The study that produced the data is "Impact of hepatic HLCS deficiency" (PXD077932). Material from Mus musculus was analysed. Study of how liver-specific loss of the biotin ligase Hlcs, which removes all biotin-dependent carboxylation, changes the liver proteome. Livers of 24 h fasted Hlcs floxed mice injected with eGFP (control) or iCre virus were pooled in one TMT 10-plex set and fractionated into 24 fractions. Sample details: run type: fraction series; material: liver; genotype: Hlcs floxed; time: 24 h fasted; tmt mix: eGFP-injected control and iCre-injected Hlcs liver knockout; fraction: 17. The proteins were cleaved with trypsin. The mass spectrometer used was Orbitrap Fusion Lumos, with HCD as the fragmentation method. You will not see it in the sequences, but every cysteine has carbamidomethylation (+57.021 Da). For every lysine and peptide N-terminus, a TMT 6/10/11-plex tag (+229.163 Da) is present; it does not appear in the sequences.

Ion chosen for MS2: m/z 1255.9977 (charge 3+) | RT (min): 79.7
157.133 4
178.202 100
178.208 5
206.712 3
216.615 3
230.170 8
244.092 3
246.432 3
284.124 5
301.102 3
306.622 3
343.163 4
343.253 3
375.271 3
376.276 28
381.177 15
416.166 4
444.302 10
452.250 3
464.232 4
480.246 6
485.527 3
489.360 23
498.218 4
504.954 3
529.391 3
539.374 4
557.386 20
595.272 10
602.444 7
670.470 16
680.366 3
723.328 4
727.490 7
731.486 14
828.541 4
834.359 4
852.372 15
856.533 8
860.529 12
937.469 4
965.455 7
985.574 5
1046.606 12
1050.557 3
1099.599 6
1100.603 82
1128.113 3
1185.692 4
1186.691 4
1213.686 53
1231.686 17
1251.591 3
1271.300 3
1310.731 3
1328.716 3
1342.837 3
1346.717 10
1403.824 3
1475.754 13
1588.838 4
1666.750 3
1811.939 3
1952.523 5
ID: LTIIGEEDLPPGEVDQELIEDGQWEEILK
Reliability: very high, 99%
Alternatives: none close
PTMs: only the fixed ones
Elemental formula: C163[13C]8H271N35[15N]2O57
Calculated monoisotopic mass: 3764.9654 Da
Precursor error: +1.6 ppm
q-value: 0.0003
Protein: 3'(2'),5'-bisphosphate nucleotidase 1 (Bpnt1, Q9Z0S1)
Organism: Mus musculus
Measured neutral mass: 3764.971 Da
Residues whose order the peaks leave open: P11-L18, G22-Q23
Assigned peaks: y1 = 376.276, y2 = 489.360, y3 = 602.444, y4 = 731.486, y5 = 860.529, y6 = 1046.606, y8 = 1231.686, y9 = 1346.717, y10 = 1475.754, y11 = 1588.838, b1 = 343.253, b2 = 444.302, b3 = 557.386, b4 = 670.470, b5 = 727.490, b6 = 856.533, b7 = 985.574, b8 = 1100.603, b9 = 1213.686, b10 = 1310.731, b3-H2O = 539.374, a3 = 529.391, a6 = 828.541, a9 = 1185.692, internal DQ = 244.092, internal PGE = 284.124, internal VDQ = 343.163, internal PPGE = 381.177, internal PPGEV = 480.246, internal PGEVD = 498.218, internal PPGEVD = 595.272, whole tag = 230.170, a9 iso1 = 1186.691